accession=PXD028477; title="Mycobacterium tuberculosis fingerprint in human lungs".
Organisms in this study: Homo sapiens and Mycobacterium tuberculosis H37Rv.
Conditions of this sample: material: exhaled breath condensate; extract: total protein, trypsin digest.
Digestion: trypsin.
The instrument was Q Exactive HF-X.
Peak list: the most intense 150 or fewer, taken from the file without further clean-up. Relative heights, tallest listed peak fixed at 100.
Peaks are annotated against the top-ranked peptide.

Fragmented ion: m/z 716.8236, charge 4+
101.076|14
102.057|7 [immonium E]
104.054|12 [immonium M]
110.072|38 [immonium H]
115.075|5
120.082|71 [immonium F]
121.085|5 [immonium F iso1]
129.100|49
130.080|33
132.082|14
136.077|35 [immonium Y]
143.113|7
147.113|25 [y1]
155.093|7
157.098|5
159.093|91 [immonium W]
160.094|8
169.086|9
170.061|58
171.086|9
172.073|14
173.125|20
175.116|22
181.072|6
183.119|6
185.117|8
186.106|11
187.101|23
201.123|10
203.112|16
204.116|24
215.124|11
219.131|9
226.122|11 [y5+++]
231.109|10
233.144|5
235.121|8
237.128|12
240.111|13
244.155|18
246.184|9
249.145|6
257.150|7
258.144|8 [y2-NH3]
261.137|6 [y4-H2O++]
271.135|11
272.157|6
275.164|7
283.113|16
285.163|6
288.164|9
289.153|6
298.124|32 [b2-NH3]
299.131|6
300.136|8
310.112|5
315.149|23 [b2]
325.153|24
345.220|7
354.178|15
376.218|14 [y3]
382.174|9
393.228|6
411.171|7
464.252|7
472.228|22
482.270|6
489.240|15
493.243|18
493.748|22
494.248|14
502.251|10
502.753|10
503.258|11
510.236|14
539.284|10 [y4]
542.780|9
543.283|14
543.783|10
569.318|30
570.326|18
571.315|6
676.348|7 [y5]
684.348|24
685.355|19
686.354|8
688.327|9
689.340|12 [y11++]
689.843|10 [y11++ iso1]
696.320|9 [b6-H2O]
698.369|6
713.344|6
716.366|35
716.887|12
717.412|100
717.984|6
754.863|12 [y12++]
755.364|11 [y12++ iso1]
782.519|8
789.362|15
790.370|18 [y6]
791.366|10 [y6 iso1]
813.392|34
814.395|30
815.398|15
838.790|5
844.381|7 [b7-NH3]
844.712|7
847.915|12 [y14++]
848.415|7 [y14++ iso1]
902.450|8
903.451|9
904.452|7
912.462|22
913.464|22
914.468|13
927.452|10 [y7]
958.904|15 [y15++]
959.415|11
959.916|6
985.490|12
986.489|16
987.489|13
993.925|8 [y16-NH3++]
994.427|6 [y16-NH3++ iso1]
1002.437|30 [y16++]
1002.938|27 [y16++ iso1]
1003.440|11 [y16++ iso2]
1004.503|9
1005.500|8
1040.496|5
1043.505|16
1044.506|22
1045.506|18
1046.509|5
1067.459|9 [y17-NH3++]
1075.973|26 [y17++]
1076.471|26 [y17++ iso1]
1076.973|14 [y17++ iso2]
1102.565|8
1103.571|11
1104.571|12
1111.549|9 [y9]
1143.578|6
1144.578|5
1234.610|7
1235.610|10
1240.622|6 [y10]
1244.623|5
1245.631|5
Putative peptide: WQEGNVFSC[Cysteinyl]SVMHEALHNHYTQK
Assignment confidence: very likely, 85%
Alternative assignments: other (long shot, 15%)
Mods: cysteinylation on C9
Formula: C123H178N36O38S3
Calculated mass: 2863.2265 Da
Bonds covered: 15 of 22
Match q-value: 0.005
Protein: Immunoglobulin heavy constant gamma 4 (IGHG4, P01861)
Location: 297-319
Taxon: Homo sapiens
Residues whose order the peaks leave open: W1-Q2, E3-V6, S10-V11, A15-L16, T21-Q22